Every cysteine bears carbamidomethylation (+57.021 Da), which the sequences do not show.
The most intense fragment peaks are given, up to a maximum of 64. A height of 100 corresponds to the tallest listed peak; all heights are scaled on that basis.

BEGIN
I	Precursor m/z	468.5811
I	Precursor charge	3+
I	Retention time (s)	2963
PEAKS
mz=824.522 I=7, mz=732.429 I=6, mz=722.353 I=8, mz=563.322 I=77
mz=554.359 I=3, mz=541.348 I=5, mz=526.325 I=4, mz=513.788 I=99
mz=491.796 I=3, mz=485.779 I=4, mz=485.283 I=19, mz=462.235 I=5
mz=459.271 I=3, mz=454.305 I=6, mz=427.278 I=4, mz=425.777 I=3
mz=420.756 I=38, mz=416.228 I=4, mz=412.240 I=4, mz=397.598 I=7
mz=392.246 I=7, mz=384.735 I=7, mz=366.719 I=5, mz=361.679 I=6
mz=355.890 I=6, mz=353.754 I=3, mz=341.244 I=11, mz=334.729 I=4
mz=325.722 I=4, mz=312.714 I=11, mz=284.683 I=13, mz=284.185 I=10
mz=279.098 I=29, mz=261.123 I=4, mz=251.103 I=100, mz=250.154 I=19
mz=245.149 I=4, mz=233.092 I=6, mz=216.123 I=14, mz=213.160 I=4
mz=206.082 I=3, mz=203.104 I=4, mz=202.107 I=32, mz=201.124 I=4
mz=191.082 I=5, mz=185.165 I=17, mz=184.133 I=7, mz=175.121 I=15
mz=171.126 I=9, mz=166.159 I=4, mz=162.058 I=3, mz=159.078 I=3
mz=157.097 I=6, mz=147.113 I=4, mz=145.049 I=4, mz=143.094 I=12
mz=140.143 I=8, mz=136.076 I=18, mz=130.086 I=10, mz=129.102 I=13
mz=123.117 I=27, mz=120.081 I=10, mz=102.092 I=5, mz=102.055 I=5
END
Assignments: 175.121 y1 +R; 392.246 y6++; 420.756 y7++ +G; 513.788 y9++ +GE; 563.322 y10++ +V; 279.098 b2 +DY; 427.278 y3-NH3; 412.240 y7-NH3++; 251.103 a2; 129.102 internal VG-CO; 157.097 internal VG; 102.055 Imm-E; 136.076 Imm-Y
Rank 1: DYVGEGPEILRR - high
Modifications: none | Chemical formula: C61H98N18O20 | Calculated monoisotopic mass: 1402.7205 Da | Precursor mass error: +0.7 ppm | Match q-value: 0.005 | Protein: Ribulose bisphosphate carboxylase large chain (rbcL, D1J7D6) | Neutral mass: 1402.721 Da

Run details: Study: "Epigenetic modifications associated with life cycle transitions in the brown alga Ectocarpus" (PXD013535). Organism: Ectocarpus siliculosus. Conditions of this sample: strain: Ec32; material: histones from isolated nuclei; extract: acid-extracted histones, SDS-PAGE gel band, protease digest. For digestion, trypsin was used. Run on Q Exactive HF-X, fragmented with HCD.